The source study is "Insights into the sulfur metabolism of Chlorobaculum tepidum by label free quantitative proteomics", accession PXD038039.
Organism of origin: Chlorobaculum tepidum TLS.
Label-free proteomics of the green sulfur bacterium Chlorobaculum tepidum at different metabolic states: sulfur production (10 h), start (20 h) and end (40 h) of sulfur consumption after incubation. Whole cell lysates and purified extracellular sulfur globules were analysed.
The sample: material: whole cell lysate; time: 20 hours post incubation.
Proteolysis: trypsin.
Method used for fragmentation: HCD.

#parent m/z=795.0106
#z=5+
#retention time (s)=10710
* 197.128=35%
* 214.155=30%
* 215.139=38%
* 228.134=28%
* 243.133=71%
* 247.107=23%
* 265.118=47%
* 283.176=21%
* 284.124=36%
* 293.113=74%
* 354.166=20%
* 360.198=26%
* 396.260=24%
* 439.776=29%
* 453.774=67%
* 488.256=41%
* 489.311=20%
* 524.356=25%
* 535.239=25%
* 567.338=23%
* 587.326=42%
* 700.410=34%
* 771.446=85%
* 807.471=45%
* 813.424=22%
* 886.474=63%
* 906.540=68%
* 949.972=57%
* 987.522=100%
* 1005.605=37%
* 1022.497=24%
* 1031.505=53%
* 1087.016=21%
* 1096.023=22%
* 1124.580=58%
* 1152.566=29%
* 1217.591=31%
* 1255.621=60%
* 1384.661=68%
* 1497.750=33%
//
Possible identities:
#1 KPGKLPADVVQLEYELEYGTDKIEMHTDALVQGQR [99%]
Monoisotopic mass: 3970.0146 Da; Bonds covered: 22 of 34; Protein: Adenine phosphoribosyltransferase (apt, Q8KFM9); Position in protein: 81-115
Peak labels: 987.522 (y9), 771.446 (y7), 293.113 (int EY), 243.133 (int LE), 1384.661 (y12), 906.540 (b9), 453.774 (b9++), 886.474 (y8), 1255.621 (y11), 1124.580 (y10), 949.972 (y17++), 1031.505 (y18++), 265.118 (int EY-CO), 807.471 (b8), 587.326 (y5), 488.256 (y4), 215.139 (int LE-CO), 1005.605 (b10), 284.124 (int PAD), 700.410 (y6), 1497.750 (y13), 1152.566 (y20++), 228.134 (int VQ), 360.198 (y3), 524.356 (b5), 535.239 (int LEYE), 1022.497 (y26+++), 396.260 (int PGKL), 567.338 (b11++), 813.424 (y14++), 1096.023 (y19++), 283.176 (b3), 1087.016 (y19-H2O++)